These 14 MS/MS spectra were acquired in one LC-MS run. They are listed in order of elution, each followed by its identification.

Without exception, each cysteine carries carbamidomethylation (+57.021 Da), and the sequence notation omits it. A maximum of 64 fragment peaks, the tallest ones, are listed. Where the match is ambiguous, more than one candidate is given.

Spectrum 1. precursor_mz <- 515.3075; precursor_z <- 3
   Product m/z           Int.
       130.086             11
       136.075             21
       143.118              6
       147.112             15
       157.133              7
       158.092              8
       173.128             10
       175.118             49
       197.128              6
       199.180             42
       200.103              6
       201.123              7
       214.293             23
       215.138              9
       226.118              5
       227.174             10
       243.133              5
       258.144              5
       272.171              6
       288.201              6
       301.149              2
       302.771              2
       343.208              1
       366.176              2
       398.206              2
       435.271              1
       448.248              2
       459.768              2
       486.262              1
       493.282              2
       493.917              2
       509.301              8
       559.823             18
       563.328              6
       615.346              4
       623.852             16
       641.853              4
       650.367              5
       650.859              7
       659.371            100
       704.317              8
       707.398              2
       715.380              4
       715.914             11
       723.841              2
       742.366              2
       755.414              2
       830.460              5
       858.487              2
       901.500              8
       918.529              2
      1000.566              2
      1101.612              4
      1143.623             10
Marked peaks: 175.12: y1+, 563.33: y4+, 918.53: y8+, 459.77: y8++, 509.30: y9++, 559.82: y10++, 623.85: y11++, 659.37: y12++, 715.91: y13++, 227.17: b2+, 158.09: y1-NH3+, 830.46: y7-NH3+, 901.50: y8-NH3+, 1000.57: y9-NH3+, 1101.61: y10-NH3+, 650.37: y12-H2O++, 650.86: y12-NH3++, 707.40: y13-NH3++, 199.18: a2+, 173.13: int TV-CO, 200.10: int AQ, 201.12: int TV, 301.15: int AQT, 136.08: Imm-Y
Assignment: LIAQTVAGARPYKR (99%)

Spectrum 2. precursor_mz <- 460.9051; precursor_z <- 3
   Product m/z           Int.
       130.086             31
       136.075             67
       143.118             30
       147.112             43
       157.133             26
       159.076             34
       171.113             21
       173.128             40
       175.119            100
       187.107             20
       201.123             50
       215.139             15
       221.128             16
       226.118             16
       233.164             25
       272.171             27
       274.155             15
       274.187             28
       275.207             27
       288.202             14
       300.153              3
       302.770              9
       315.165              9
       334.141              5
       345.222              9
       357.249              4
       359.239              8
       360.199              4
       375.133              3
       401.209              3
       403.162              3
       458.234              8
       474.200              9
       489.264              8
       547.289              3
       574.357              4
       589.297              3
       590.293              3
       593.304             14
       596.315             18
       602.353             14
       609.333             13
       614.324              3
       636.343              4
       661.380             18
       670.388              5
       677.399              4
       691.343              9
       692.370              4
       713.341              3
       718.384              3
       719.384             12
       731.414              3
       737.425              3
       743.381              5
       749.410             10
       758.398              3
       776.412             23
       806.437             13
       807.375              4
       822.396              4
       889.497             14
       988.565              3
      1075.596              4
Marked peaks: 147.11: y1+, 275.21: y2+, 574.36: y5+, 661.38: y6+, 776.41: y7+, 889.50: y8+, 988.57: y9+, 1075.60: y10+, 159.08: b2+, 130.09: y1-NH3+, 187.11: y3-NH3++, 758.40: y7-H2O+, 375.13: b4-H2O+, 474.20: b5-H2O+, 300.15: int IAD, 315.17: int ADK, 334.14: int M(+15.99)SV
Assignment: ASM(+15.99)SVIDSIADKK (98%)

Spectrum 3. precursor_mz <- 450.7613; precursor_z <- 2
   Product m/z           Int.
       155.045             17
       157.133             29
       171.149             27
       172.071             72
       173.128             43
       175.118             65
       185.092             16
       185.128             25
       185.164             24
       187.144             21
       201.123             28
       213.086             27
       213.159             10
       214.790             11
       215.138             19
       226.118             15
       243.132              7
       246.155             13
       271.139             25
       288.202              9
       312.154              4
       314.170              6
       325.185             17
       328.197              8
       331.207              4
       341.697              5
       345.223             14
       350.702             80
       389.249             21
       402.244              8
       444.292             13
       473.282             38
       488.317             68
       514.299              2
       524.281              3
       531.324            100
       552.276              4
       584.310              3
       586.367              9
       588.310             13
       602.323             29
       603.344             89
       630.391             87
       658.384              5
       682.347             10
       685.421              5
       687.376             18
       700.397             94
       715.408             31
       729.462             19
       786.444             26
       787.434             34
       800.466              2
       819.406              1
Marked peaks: 175.12: y1+, 288.20: y2+, 389.25: y3+, 488.32: y4+, 603.34: y5+, 700.40: y6+, 350.70: y6++, 787.43: y7+, 201.12: b2+, 341.70: y6-H2O++, 173.13: a2+, 312.15: int PDV
Assignment: ISPDVTLR (99%)

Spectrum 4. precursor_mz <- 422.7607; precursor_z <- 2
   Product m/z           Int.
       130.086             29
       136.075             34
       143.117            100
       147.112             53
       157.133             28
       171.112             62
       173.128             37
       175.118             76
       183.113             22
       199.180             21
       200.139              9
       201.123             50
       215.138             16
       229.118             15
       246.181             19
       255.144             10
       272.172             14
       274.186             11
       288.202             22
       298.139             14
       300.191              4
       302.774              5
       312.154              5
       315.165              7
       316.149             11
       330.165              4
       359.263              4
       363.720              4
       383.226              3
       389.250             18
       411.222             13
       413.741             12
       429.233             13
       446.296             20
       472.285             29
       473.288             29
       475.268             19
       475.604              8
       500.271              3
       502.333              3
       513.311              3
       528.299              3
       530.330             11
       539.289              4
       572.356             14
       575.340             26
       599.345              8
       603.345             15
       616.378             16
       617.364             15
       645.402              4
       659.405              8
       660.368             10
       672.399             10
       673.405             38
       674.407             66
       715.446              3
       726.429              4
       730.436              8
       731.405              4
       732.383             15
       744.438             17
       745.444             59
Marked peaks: 147.11: y1+, 246.18: y2+, 359.26: y3+, 446.30: y4+, 575.34: y5+, 674.41: y6+, 745.44: y7+, 171.11: b2+, 130.09: y1-NH3+, 215.14: y4-NH3++, 143.12: a2+, 298.14: int VES-H2O, 300.19: int SLV, 312.15: int ESL-H2O, 316.15: int VES, 330.17: int ESL, 429.23: int VESL
Assignment: VAVESLVK (99%)

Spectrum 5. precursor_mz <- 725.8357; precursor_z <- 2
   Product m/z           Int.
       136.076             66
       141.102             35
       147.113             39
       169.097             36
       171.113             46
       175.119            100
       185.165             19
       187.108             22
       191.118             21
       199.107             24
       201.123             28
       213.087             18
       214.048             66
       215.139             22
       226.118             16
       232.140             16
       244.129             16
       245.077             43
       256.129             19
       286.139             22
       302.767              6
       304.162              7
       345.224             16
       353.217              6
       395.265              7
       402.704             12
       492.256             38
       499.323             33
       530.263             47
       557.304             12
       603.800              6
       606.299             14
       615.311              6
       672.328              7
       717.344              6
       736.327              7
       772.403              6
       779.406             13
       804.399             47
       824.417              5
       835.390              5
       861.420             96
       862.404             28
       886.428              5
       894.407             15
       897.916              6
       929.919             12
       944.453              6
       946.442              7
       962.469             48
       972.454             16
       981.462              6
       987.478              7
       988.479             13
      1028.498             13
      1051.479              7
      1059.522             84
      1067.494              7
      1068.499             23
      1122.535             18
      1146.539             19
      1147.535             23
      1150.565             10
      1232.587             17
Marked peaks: 175.12: y1+, 232.14: y2+, 492.26: y4+, 606.30: y5+, 804.40: y7+, 402.70: y7++, 861.42: y8+, 962.47: y9+, 1059.52: y10+, 530.26: y10++, 603.80: y11++, 245.08: b2+, 944.45: y9-H2O+, 171.11: int PT-CO, 199.11: int PT, 256.13: int PTG, 136.08: Imm-Y
Assignment: EDFPTGPTNPYGR (99%)

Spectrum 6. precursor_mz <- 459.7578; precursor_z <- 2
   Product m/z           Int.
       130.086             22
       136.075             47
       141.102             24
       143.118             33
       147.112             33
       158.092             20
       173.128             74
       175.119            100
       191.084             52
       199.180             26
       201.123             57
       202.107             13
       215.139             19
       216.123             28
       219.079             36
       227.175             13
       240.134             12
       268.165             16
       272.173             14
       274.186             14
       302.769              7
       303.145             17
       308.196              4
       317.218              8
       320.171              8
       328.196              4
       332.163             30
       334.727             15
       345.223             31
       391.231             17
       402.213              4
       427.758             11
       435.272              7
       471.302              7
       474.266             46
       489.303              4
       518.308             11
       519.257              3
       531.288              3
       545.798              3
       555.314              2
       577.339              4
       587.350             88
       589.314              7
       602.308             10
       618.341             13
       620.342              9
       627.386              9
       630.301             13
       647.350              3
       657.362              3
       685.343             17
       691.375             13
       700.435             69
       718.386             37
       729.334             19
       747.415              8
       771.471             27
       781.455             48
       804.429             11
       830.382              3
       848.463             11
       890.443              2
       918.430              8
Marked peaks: 175.12: y1+, 274.19: y2+, 345.22: y3+, 474.27: y4+, 587.35: y5+, 700.44: y6+, 771.47: y7+, 219.08: b2+, 332.16: b3+, 158.09: y1-NH3+, 328.20: y3-NH3+, 268.17: b3-CH4SO+, 191.08: a2+, 427.76: precursor-CH4SO++
Assignment: M(+15.99)ALLEAVR (99%)

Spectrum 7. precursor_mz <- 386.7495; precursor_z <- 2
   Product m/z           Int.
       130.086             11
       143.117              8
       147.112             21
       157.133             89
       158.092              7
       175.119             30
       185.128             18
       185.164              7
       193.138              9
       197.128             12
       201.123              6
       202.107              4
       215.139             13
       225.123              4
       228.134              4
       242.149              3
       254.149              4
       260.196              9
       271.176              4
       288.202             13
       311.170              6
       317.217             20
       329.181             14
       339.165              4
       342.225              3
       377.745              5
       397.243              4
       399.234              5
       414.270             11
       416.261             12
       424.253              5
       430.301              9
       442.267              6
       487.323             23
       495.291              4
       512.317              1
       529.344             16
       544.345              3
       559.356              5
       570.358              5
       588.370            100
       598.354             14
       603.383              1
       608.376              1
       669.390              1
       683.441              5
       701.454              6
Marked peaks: 147.11: y1+, 260.20: y2+, 317.22: y3+, 430.30: y4+, 487.32: y5+, 588.37: y6+, 701.45: y7+, 185.13: b2+, 130.09: y1-NH3+, 570.36: y6-H2O+, 683.44: y7-H2O+, 342.23: y7-H2O++, 495.29: b6-H2O+, 608.38: b7-H2O+, 157.13: a2+, 377.75: precursor-H2O++, 197.13: int IT-H2O, 215.14: int IT, 228.13: int GLG, 329.18: int TGLG
Assignment: AITGLGLK (98%)

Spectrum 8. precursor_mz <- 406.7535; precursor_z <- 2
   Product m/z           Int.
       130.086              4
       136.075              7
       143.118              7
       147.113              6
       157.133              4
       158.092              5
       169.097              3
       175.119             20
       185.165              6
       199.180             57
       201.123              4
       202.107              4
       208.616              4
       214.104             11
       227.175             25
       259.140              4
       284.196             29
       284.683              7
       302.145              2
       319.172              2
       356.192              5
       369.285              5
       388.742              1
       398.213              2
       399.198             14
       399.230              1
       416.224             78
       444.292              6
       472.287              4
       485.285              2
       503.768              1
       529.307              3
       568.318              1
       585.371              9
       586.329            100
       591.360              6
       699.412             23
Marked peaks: 175.12: y1+, 319.17: y3+, 416.22: y4+, 208.62: y4++, 529.31: y5+, 586.33: y6+, 699.41: y7+, 227.18: b2+, 284.20: b3+, 158.09: y1-NH3+, 302.15: y3-NH3+, 398.21: y4-H2O+, 399.20: y4-NH3+, 568.32: y6-H2O+, 199.18: a2+
Assignment: ILGIPSGR (95%)

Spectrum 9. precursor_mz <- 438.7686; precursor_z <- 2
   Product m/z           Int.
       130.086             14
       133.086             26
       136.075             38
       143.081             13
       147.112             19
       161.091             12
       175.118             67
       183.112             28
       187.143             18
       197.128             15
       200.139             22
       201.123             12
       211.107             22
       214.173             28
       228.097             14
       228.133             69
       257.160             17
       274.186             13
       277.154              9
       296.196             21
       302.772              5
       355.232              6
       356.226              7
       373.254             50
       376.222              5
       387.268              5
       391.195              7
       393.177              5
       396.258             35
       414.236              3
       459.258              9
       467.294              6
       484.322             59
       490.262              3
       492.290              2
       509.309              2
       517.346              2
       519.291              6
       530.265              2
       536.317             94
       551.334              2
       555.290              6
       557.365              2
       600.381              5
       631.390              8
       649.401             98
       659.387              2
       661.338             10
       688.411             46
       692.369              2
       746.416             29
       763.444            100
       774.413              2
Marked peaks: 175.12: y1+, 274.19: y2+, 373.25: y3+, 536.32: y4+, 649.40: y5+, 763.44: y6+, 228.13: b2+, 257.16: y2-NH3+, 356.23: y3-NH3+, 519.29: y4-NH3+, 746.42: y6-NH3+, 211.11: b2-NH3+, 200.14: a2+, 277.15: int IY, 376.22: int IYV, 391.20: int NIY, 490.26: int NIYV, 136.08: Imm-Y
Assignment: INIYVVR (98%)

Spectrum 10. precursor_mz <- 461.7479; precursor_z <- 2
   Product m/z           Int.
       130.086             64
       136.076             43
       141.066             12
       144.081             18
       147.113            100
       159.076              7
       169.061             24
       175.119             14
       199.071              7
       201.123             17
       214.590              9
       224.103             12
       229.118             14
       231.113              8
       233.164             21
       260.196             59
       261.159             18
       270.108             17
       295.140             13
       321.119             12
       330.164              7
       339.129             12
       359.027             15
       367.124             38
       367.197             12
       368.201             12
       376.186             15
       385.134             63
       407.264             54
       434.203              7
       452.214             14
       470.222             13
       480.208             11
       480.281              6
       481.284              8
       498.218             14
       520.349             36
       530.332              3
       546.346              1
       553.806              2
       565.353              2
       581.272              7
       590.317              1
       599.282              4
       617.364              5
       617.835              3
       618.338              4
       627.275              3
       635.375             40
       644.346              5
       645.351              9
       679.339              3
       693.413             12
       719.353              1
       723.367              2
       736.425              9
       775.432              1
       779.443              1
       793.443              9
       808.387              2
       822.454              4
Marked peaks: 147.11: y1+, 260.20: y2+, 407.26: y3+, 520.35: y4+, 635.38: y5+, 736.43: y6+, 793.44: y7+, 130.09: y1-NH3+, 617.36: y5-H2O+, 775.43: y7-H2O+, 169.06: b2-H2O+, 270.11: b3-H2O+, 385.13: b4-H2O+, 498.22: b5-H2O+, 159.08: a2+, 201.12: int DL-CO, 229.12: int DL, 233.16: int LF-CO, 261.16: int LF, 330.16: int TDL, 376.19: int DLF
Assignment: EGTDLFLK (99%)

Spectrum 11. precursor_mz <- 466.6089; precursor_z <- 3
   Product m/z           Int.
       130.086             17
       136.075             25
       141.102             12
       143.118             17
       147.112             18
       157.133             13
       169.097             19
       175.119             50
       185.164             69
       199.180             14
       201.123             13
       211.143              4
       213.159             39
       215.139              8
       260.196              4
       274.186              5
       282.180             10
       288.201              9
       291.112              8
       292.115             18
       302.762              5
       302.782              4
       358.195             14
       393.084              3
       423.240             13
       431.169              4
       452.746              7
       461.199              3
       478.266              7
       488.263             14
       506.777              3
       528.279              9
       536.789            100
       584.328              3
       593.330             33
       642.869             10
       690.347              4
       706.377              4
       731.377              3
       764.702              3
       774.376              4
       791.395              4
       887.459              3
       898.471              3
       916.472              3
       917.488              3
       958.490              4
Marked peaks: 175.12: y1+, 690.35: y5+, 791.40: y6+, 452.75: y7++, 488.26: y8++, 536.79: y9++, 358.20: y9+++, 593.33: y10++, 642.87: y11++, 213.16: b2+, 774.38: y6-NH3+, 887.46: y7-NH3+, 958.49: y8-NH3+, 528.28: y9-NH3++, 584.33: y10-H2O++, 185.16: a2+, 141.10: int PA-CO, 169.10: int PA, 211.14: int IP, 215.14: int LT, 282.18: int IPA
Assignment: LVIPALTEETRR (99%)

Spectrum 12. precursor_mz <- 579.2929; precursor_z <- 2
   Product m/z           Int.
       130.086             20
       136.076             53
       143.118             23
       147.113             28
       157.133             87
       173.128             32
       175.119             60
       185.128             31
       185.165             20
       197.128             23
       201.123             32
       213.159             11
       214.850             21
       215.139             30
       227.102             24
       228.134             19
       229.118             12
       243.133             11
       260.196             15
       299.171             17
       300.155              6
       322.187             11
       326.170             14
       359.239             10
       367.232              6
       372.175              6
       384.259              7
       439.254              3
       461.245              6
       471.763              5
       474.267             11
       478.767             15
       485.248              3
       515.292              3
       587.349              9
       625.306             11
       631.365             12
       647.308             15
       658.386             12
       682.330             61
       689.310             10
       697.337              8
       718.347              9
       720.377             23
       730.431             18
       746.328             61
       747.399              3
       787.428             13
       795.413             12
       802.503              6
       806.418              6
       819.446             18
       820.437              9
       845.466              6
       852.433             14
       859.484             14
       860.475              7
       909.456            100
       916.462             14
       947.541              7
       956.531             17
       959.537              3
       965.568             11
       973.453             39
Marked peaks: 175.12: y1+, 322.19: y2+, 485.25: y3+, 689.31: y5+, 746.33: y6+, 973.45: y9+, 185.13: b2+, 299.17: b4+, 625.31: y5-CH4SO+, 682.33: y6-CH4SO+, 795.41: y7-CH4SO+, 852.43: y8-CH4SO+, 909.46: y9-CH4SO+, 157.13: a2+, 228.13: int LGG, 136.08: Imm-Y
Assignment: ALGGLGGM(+15.99)YFR (90%)

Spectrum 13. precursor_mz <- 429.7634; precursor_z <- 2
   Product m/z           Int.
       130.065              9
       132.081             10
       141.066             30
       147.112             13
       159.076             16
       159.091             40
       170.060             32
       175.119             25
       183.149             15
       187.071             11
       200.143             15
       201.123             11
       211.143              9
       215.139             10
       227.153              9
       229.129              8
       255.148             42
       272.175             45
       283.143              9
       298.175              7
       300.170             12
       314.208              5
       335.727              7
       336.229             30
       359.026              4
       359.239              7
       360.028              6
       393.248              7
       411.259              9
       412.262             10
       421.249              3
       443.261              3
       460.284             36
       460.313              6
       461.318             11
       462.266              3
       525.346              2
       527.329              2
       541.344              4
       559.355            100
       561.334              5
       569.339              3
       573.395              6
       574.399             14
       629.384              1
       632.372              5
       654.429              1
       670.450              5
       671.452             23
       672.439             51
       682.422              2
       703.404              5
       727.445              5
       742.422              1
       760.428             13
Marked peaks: 175.12: y1+, 359.24: y3+, 460.28: y4+, 559.36: y5+, 672.44: y6+, 300.17: b2+, 229.13: y2-NH3+, 443.26: y4-NH3+, 541.34: y5-H2O+, 654.43: y6-H2O+, 272.18: a2+, 421.25: precursor-NH3++, 201.12: int VT, 215.14: int TI, 314.21: int LVT, 159.09: Imm-W
Assignment: WLVTIAR (95%)

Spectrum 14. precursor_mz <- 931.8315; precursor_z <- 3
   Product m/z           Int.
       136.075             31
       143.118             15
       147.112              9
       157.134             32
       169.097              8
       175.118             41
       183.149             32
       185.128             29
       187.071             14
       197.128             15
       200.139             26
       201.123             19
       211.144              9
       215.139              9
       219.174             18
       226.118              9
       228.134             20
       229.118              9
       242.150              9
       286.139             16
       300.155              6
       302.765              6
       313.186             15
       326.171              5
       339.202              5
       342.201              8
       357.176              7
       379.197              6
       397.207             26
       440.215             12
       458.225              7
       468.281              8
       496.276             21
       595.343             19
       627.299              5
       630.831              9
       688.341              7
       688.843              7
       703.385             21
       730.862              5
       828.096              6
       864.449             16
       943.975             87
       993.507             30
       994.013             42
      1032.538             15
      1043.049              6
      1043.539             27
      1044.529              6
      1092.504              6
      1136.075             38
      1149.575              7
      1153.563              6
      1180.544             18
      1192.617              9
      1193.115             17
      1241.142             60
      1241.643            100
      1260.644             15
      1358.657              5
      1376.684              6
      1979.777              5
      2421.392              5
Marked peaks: 175.12: y1+, 703.39: y6+, 1032.54: y9+, 1260.64: y11+, 630.83: y11++, 688.34: y12++, 943.98: y17++, 993.51: y18++, 1043.05: y19++, 1136.08: y21++, 1192.62: y22++, 1241.14: y23++, 185.13: b2+, 313.19: b3+, 1358.66: y12-NH3+, 157.13: a2+, 286.14: int GEV, 300.16: int LGE, 339.20: int LQP, 342.20: int LDL, 397.21: int PLGE, 496.28: int PLGEV, 595.34: int PLGEVV, 627.30: int PVSIDD, 688.84: y12++ M+1, 994.01: y18++ M+1, 1193.12: y22++ M+1, 1241.64: y23++ M+1
Assignment: ALQPLGEVVPVSIDDLDLTDAEATRR (90%)

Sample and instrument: The enzyme used for digestion was trypsin. Measurements were performed with Q Exactive as the instrument.